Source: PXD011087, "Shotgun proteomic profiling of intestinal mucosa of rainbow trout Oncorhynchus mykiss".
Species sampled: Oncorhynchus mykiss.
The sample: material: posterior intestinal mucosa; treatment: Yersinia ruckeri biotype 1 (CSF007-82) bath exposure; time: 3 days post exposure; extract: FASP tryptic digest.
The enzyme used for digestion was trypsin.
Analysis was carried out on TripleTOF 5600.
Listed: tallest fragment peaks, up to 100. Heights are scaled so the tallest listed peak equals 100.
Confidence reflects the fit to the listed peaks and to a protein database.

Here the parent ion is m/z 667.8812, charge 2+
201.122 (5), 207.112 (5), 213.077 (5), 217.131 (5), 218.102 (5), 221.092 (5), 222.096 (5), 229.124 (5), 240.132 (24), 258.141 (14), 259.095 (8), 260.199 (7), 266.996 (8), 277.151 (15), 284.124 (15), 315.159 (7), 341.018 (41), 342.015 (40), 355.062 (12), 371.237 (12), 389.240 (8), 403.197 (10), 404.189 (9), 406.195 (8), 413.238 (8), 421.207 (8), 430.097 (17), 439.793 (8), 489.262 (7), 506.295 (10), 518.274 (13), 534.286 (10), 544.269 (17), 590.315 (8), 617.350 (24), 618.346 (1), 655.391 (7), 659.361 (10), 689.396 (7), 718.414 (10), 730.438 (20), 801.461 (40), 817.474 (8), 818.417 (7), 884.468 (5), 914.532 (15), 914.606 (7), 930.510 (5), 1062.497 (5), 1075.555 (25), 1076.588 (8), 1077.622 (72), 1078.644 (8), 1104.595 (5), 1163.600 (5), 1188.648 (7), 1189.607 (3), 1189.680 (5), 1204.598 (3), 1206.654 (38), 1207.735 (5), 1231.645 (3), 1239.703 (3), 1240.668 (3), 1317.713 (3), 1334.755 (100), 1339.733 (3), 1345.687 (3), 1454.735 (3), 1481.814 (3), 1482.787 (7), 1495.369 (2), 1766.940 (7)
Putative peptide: KEYIALVEELK
Chance of being right: 99%
PTMs: none | Elemental formula: C62H103N13O19 | Intensity explained: 55% | Cleavages seen: 10 of 10 | Precursor neutral mass: 1333.748 Da | Residues whose order the peaks leave open: none
Interpreted peaks: 1334.755 precursor | 1077.622 y9 | 801.461 y7 | 1206.654 y10 | 1075.555 b9 | 617.350 y5 | 240.132 b2-H2O | 730.438 y6 | 258.141 b2 | 518.274 y4 | 506.295 a4 | 718.414 b6 | 534.286 b4 | 403.197 b3-H2O | 659.361 precursor-NH3^2 | 404.189 b3-NH3 | 389.240 y3 | 406.195 internal EYI | 421.207 b3 | 413.238 internal ALVE | 817.474 b7 | 260.199 y2 | 1188.648 b10